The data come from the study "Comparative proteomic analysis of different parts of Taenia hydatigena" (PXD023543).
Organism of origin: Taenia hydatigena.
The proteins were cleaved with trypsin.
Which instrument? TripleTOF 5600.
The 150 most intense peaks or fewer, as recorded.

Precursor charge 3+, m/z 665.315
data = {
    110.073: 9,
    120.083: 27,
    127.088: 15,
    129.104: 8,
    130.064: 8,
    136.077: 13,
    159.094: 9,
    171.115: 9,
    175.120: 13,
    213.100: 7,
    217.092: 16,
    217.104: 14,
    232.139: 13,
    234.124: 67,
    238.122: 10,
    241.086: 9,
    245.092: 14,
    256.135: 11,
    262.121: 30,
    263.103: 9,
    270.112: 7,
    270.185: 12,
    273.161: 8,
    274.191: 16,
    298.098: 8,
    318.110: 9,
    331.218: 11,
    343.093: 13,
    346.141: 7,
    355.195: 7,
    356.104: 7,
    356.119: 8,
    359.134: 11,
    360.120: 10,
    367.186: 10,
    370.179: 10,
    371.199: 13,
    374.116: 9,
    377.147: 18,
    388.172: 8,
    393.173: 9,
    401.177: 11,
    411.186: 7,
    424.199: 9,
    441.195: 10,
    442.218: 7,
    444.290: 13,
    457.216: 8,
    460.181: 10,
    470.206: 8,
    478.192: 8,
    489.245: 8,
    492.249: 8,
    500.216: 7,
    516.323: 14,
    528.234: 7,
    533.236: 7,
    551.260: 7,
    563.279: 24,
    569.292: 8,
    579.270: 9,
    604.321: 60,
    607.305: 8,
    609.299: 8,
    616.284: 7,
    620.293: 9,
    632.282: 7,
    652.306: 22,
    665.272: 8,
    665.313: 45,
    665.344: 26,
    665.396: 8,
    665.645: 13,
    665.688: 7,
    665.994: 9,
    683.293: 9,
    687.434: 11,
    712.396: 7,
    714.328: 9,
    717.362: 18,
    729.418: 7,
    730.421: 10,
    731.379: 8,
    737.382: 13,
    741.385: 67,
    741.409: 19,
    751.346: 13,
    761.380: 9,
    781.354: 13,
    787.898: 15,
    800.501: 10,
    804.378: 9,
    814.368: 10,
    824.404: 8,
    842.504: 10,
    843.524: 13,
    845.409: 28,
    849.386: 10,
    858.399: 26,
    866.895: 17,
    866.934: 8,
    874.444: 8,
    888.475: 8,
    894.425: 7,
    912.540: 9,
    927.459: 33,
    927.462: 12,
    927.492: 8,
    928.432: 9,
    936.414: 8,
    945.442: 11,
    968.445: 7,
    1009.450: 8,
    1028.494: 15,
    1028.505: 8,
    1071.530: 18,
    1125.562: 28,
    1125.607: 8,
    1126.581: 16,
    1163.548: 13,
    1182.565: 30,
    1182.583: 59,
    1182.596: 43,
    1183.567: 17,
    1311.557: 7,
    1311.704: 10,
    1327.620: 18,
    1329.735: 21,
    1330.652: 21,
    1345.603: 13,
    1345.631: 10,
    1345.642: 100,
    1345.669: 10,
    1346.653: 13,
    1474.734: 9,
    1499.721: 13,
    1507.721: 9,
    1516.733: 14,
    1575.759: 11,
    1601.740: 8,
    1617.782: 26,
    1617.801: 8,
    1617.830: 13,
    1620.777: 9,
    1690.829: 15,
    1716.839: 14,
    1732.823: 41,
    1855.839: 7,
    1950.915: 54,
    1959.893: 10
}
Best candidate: TFDREYGPTWHC(cam)IVGR, confident, 99%
Modified residues: carbamidomethylation on C12
Elemental formula: C89H128N26O25S
Matched intensity: 27%
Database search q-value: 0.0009
Protein: Dynein light chain (TASK_LOCUS7962, A0A0R3WBE7)
Neutral mass: 1992.923 Da
Residues whose order the peaks leave open: T1-E5, I13-V14
Identified fragments:
  110.07 immonium H
  120.08 immonium F
  136.08 immonium Y
  159.09 immonium W
  175.12 y1
  232.14 y2
  346.14 b3-H2O
  371.20 y6++
  401.18 internal-DRE
  444.29 y4
  563.28 y9++
  604.32 y5
  665.31 p+++
  665.65 p+++ 13C
  741.39 y6
  927.46 y7
  1028.49 y8
  1125.56 y9
  1182.58 y10
  1327.62 y11-H2O
  1345.64 y11
  1346.65 y11 13C